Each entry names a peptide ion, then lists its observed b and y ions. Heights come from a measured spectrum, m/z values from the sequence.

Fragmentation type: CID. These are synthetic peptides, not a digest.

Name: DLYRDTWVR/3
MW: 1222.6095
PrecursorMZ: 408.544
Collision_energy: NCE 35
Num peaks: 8
229.118 100 b2
230.637 20 y3^2
274.187 50 y2
382.682 50 b6^2
416.725 30 y6^2
460.267 60 y3
475.722 20 b7^2
498.257 999 y7^2

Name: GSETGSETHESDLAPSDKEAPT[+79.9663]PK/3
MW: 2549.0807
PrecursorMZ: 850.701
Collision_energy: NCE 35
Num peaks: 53
244.166 90 y2
261.620 20 y4^2
274.103 30 b3
297.138 30 y5^2
361.660 20 y6^2
375.151 60 b4
425.180 140 y3
432.173 30 b5
443.680 150 b9^2
483.221 50 y8^2
508.202 60 b10^2
519.205 110 b6
522.232 420 y4
526.737 380 y9^2
575.263 999 y10^2
593.269 210 y5
609.231 190 b12^2
610.782 210 y11^2
648.247 210 b7
665.773 100 b13^2
667.324 549 y12^2
701.292 270 b14^2
722.312 110 y6
724.837 130 y13^2
749.295 150 b8
768.353 130 y14^2
793.334 290 b16^2
832.874 579 y15^2
886.354 70 b9
901.404 250 y16^2
914.895 100 b18^2
951.928 330 y17^2
965.434 110 y8
979.417 180 b19^2
1015.396 280 b10
1016.449 160 y18^2
1052.466 190 y9
1059.965 120 y19^2
1088.476 569 y20^2
1102.428 70 b11
1139.000 370 y21^2
1149.519 739 y10
1153.969 170 b22^2
1202.495 30 b23^2
1203.521 40 y22^2
1217.455 340 b12
1220.556 70 y11
1247.037 90 y23^2
1330.539 160 b13
1333.640 60 y12
1401.576 450 b14
1535.699 20 y14
1700.688 50 b17

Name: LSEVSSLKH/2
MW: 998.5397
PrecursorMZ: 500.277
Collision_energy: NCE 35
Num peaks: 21
156.077 605 y1
201.123 197 b2
242.648 45 y4^2
284.172 166 y2
286.164 45 y5^2
330.166 242 b3
335.698 91 y6^2
397.256 121 y3
400.219 681 y7^2
422.742 182 b8^2
429.234 439 b4
443.735 848 y8^2
484.288 560 y4
516.266 76 b5
571.320 999 y5
603.298 106 b6
670.388 636 y6
716.383 212 b7
799.431 500 y7
844.477 212 b8
886.463 166 y8

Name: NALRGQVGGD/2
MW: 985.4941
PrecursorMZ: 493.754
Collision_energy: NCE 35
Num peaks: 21
186.087 135 b2
191.066 175 y2
248.088 405 y3
299.171 270 b3
347.156 378 y4
370.214 67 b7^2
398.725 122 b8^2
401.214 95 y8^2
427.236 580 b9^2
436.733 162 y9^2
455.272 540 b4
475.215 324 y5
512.294 67 b5
532.236 230 y6
640.353 472 b6
688.337 405 y7
739.421 999 b7
796.442 216 b8
801.421 364 y8
853.464 108 b9
872.458 13 y9

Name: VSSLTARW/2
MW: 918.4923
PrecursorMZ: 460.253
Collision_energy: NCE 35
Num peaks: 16
187.108 90 b2
205.097 120 y1
274.140 20 b3
358.208 999 b7^2
361.198 50 y2
367.203 80 y6^2
387.224 50 b4
410.719 30 y7^2
432.235 170 y3
488.271 30 b5
533.283 250 y4
559.309 10 b6
646.367 60 y5
715.410 170 b7
733.399 290 y6
820.431 50 y7

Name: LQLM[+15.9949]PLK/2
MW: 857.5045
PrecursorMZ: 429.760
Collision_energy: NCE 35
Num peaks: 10
147.113 40 y1
242.150 380 b2
355.234 60 b3
357.250 160 y3
373.217 60 y6^2
502.269 90 b4
504.285 120 y4
617.369 999 y5
712.406 90 b6
745.428 70 y6

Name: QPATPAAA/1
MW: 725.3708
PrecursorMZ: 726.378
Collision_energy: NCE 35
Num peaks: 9
226.119 359 b2
297.156 31 b3
329.182 687 y4
398.203 390 b4
430.230 203 y5
495.256 31 b5
501.267 31 y6
566.293 234 b6
637.330 999 b7

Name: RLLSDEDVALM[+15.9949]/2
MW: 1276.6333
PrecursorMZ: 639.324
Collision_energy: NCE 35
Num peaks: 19
279.137 330 y2
350.174 310 y3
383.277 50 b3
449.243 50 y4
464.740 50 b8^2
470.309 20 b4
500.259 220 b9^2
556.801 220 b10^2
564.270 40 y5
585.336 30 b5
693.312 20 y6
714.378 50 b6
808.339 10 y7
829.405 80 b7
895.371 40 y8
928.473 719 b8
999.511 709 b9
1008.455 10 y9
1112.595 999 b10

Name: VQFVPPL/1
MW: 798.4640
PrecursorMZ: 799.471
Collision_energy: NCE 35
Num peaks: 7
229.155 40 y2
326.207 999 y3
375.203 40 b3
425.276 40 y4
474.271 70 b4
571.324 40 b5
572.344 20 y5

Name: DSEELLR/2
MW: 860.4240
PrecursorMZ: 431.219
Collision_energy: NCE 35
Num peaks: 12
175.119 569 y1
203.066 350 b2
288.203 569 y2
330.190 160 y5^2
332.109 150 b3
373.706 100 y6^2
401.287 569 y3
461.151 190 b4
530.330 979 y4
574.235 260 b5
659.372 999 y5
687.320 260 b6

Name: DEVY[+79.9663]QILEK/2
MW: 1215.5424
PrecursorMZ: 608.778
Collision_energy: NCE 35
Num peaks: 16
245.077 340 b2
276.155 170 y2
344.145 170 b3
389.239 210 y3
437.210 20 y6^2
486.744 999 y7^2
502.324 100 y4
551.265 130 y8^2
587.175 270 b4
630.382 250 y5
715.233 80 b5
828.318 170 b6
873.412 859 y6
941.402 260 b7
972.480 480 y7
1070.444 290 b8